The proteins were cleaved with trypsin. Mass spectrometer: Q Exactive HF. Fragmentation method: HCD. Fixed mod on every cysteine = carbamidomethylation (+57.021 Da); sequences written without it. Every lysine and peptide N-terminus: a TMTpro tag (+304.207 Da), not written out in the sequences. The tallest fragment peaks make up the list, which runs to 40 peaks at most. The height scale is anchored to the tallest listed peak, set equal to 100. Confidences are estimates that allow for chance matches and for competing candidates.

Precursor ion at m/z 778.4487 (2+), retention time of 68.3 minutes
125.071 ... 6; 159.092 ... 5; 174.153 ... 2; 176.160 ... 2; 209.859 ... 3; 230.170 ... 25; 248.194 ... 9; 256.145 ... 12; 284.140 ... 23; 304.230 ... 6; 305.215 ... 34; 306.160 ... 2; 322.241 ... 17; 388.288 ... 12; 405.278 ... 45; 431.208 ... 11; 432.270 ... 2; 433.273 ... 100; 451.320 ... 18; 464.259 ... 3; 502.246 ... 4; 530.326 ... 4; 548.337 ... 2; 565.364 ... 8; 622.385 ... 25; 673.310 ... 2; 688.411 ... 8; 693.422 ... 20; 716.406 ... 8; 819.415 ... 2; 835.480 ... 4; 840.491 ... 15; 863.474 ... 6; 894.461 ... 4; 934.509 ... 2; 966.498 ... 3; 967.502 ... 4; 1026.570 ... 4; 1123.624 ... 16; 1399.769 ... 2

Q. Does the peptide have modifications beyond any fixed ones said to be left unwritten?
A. None to report.

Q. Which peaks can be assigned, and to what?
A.
451.320 → y1+ +K
565.364 → y2+ +N
622.385 → y3+ +G
693.422 → y4+ +A
840.491 → y5+ +F
1026.570 → y6+ +W
1123.624 → y7+ +P
433.273 → b1+ +Q
530.326 → b2+ +P
716.406 → b3+ +W
863.474 → b4+ +F
934.509 → b5+ +A
548.337 → y2-NH3+
405.278 → a1+
688.411 → a3+
835.480 → a4+
256.145 → internal PW-CO
284.140 → internal PW
431.208 → internal PWF
502.246 → internal PWFA
673.310 → internal PWFAGN
159.092 → immonium W
305.215 → intact tag

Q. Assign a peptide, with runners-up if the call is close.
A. {"QPWFAGNK": "almost certain"}